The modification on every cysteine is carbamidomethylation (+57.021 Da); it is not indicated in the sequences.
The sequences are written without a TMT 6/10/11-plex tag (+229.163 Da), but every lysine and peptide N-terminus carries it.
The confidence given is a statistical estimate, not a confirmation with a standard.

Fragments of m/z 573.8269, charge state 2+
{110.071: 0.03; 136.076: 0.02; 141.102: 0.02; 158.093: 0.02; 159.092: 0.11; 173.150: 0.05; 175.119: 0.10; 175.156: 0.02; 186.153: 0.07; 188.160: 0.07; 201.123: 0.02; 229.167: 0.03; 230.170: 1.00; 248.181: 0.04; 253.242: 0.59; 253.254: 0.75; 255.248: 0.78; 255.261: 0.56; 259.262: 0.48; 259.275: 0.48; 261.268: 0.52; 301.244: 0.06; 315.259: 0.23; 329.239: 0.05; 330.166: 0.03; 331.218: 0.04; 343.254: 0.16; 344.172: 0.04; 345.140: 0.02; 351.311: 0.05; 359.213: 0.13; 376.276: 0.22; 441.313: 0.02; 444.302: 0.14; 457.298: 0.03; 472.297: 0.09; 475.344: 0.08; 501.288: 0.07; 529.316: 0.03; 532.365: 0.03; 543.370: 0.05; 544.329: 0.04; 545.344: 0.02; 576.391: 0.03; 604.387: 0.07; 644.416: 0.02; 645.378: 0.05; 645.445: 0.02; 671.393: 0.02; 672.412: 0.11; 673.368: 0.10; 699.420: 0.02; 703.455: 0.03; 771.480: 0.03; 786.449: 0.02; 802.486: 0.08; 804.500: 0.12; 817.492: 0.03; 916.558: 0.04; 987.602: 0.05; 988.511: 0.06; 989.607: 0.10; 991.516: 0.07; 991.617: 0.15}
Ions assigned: 175.119 (y1 +R), 329.239 (b1 +V), 457.298 (b2 +Q), 544.329 (b3 +S), 673.368 (b4 +E), 786.449 (b5 +L), 158.093 (y1-NH3), 344.172 (y2-NH3), 301.244 (a1), 645.378 (a4), 159.092 (immonium W), 230.170 (cleaved tag)
Proposed peptides:
1. VQSELWR: probable, 90%
Mods: only the fixed ones | Elemental formula: C49[13C]4H84N13[15N]O14 | Precursor mass error: -0.3 ppm | Matched intensity: 19% | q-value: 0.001 | Protein match: Eukaryotic translation initiation factor 4 gamma 2 (MGAL_10B007327, A0A8B6GZN9) | Taxon: Mytilus galloprovincialis

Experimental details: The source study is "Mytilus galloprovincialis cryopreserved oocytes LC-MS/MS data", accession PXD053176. The sample was prepared from Mytilus galloprovincialis. Digested with trypsin. Acquisition instrument: LTQ Orbitrap Elite.